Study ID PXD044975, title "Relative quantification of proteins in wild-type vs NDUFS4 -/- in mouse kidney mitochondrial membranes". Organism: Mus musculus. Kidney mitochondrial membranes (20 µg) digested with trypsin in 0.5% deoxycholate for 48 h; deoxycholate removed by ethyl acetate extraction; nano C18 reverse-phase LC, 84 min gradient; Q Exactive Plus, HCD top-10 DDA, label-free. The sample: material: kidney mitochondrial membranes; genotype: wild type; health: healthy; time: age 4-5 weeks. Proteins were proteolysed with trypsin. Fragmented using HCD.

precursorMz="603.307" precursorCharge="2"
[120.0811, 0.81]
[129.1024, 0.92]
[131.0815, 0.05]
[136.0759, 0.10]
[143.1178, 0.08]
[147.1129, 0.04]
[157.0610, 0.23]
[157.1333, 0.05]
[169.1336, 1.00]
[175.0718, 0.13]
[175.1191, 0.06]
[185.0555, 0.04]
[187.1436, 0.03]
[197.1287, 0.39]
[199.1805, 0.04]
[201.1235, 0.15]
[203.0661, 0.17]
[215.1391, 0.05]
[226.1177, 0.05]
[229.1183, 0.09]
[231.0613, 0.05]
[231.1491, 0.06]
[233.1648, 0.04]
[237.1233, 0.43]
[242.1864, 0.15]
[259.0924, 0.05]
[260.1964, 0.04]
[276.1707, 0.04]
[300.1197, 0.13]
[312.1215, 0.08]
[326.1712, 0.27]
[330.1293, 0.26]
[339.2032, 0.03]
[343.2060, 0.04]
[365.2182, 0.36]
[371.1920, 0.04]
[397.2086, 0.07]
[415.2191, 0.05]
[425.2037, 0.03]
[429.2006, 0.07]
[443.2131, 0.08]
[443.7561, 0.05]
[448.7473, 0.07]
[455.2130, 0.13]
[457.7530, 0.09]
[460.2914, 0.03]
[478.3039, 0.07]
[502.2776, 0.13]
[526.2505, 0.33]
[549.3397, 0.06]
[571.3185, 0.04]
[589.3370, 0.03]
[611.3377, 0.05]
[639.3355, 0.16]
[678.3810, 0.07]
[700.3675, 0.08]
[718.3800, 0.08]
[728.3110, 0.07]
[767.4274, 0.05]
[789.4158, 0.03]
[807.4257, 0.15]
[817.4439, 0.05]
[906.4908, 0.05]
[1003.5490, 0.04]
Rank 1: SDPVEEAIKFA [near certain]
Intensity explained: 47% | Cleavages seen: 8 of 10 | Measured neutral mass: 1204.599 Da
Annotated peaks: 120.0811 (immonium F), 175.0718 (a2), 185.0555 (b2-H2O), 203.0661 (b2), 237.1233 (y2), 300.1197 (b3), 312.1215 (EEA-H2O internal), 326.1712 (PVE internal), 330.1293 (EEA internal), 365.2182 (y3), 429.2006 (VEEA internal), 443.2131 (EEAI internal), 455.2130 (PVEE internal), 460.2914 (y4-H2O), 478.3039 (y4), 502.2776 (y9++), 526.2505 (PVEEA internal), 549.3397 (y5), 639.3355 (PVEEAI internal), 678.3810 (y6), 728.3110 (b7), 789.4158 (y7-H2O), 807.4257 (y7), 906.4908 (y8), 1003.5490 (y9)